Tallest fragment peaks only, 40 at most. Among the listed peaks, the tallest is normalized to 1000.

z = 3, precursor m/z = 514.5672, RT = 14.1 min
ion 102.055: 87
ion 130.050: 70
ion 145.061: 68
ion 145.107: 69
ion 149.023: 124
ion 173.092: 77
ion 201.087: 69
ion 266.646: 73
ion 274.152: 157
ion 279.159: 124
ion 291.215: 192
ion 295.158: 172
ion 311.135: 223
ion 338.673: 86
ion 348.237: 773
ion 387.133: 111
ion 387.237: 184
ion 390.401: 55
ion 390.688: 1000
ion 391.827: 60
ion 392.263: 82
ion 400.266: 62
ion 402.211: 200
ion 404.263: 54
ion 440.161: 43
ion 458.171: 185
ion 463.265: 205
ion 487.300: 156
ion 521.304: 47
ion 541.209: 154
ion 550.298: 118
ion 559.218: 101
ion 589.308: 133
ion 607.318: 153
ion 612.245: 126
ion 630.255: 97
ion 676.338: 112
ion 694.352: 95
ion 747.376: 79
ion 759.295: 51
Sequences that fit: {"[Acetyl]-SGSMATAEASGSDGK[iTRAQ4plex]": 0.99}
PTMs: acetylation on the N-terminus and an iTRAQ 4-plex tag on K15 | Molecular formula: C57[13C]3H100N17[15N]O27S | Matched intensity: 52% | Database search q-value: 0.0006 | Protein match: Cytochrome b5 type B (CYB5B, O43169) | Position in protein: 2-16 | Taxon: Homo sapiens | Measured neutral mass: 1540.680 Da | Order not fixed by the main ion series: G2-A9
Ion assignments: 102.055: a1 | 130.050: b1 | 145.061: GS internal | 173.092: AT internal | 201.087: AE internal | 266.646: y4-H2O 2+ | 291.215: y1 | 295.158: y5-H2O 2+ | 338.673: y6-H2O 2+ | 348.237: y2 | 387.133: b4-H2O | 458.171: b5-H2O | 463.265: y3 | 550.298: y4 | 559.218: b6-H2O | 589.308: y5-H2O | 607.318: y5 | 630.255: b7-H2O | 676.338: y6-H2O | 694.352: y6 | 747.376: y7-H2O | 759.295: b8-H2O

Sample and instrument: Derived from Homo sapiens. iTRAQ 4-plex labelled peptides from HCT116 clones, SCX fractionation, reversed-phase LC-MS/MS on LTQ Orbitrap Velos with HCD (and CID) fragmentation. Sample conditions: strain: HCT116; material: cells; health: colorectal cancer; itraq mix: metastatic clone (116, 117) vs non-metastatic parent clone (114, 115). The proteins underwent trypsin digestion. Source instrument: LTQ Orbitrap Velos.